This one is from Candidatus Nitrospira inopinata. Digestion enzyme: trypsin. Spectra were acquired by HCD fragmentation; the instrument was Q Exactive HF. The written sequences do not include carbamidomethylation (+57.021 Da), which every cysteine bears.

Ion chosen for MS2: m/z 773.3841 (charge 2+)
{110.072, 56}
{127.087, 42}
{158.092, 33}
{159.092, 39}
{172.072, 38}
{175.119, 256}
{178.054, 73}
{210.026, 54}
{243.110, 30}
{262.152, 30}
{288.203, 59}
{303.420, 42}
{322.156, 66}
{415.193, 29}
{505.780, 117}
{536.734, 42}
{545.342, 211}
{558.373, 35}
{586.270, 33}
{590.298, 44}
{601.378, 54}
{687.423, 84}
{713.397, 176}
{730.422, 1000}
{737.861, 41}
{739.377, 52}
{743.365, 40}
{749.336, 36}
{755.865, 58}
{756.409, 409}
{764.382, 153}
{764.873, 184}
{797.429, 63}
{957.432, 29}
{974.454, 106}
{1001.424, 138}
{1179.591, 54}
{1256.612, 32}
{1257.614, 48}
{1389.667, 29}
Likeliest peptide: WYGEGRHDAVLSR
How sure: 99%
Modified residues: none
Precursor error: +3.4 ppm
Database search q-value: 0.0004
From protein: 3-dehydroquinate synthase (aroB, A0A0S4KQN2)
Location: 357-369
Measured neutral mass: 1544.754 Da
Ion assignments: {"175.119": "y1", "262.152": "y2", "545.342": "y5", "797.429": "y7", "505.780": "y9++", "749.336": "b6", "1001.424": "b8", "536.734": "b9++", "586.270": "b10++", "158.092": "y1-NH3", "1179.591": "y11-NH3", "590.298": "y11-NH3++", "322.156": "a2", "764.382": "p-H2O++", "764.873": "p-NH3++", "110.072": "imm. H", "159.092": "imm. W"}